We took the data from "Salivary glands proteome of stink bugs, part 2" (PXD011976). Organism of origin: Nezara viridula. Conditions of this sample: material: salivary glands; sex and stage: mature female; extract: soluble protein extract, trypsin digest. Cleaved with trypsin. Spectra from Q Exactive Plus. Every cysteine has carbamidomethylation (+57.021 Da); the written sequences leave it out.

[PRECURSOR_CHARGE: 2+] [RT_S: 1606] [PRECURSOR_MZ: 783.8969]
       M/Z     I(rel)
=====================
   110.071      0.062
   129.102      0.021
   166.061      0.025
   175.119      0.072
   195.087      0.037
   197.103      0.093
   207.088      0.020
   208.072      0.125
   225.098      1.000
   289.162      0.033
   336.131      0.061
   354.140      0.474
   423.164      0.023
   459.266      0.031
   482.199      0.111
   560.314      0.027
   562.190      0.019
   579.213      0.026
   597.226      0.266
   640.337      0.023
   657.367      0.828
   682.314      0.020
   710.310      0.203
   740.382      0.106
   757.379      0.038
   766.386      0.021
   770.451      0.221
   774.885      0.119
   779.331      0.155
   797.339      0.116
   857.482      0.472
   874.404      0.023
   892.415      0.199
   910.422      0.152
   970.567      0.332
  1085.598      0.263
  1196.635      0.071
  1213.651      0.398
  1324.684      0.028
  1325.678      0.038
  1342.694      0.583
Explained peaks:
y(1) +R: 175.119
y(2) +N: 289.162
y(4) +GI: 459.266
y(5) +T: 560.314
y(6) +P: 657.367
y(7) +L: 770.451
y(8) +S: 857.482
y(9) +L: 970.567
y(10) +D: 1085.598
y(11) +Q: 1213.651
y(12) +E: 1342.694
y(13)(2+) +H: 740.382
b(2) +SH: 225.098
b(3) +E: 354.140
b(4) +Q: 482.199
b(5) +D: 597.226
b(6) +L: 710.310
b(7) +S: 797.339
b(8) +L: 910.422
y(6)-NH3: 640.337
y(11)-NH3: 1196.635
y(12)-H2O: 1324.684
y(12)-NH3: 1325.678
b(2)-H2O: 207.088
b(3)-H2O: 336.131
b(5)-H2O: 579.213
b(7)-H2O: 779.331
b(8)-H2O: 892.415
a(2): 197.103
a(6): 682.314
parent-H2O(2+): 774.885
imm. H: 110.071
Best hit: SHEQDLSLPTGINR (very strong)
Modifications: none
Calculated monoisotopic mass: 1565.7798 Da
Precursor mass error: -0.3 ppm
Share of listed intensity explained: 95%
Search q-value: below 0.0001
Source protein: Ubiquitin-like modifier-activating enzyme 5 (NEZAVI_LOCUS3528, A0A9P0GYT0)
Residues: 344-357
Protein's organism: Nezara viridula
Neutral mass: 1565.779 Da
Order not shown by the fragments: G11-I12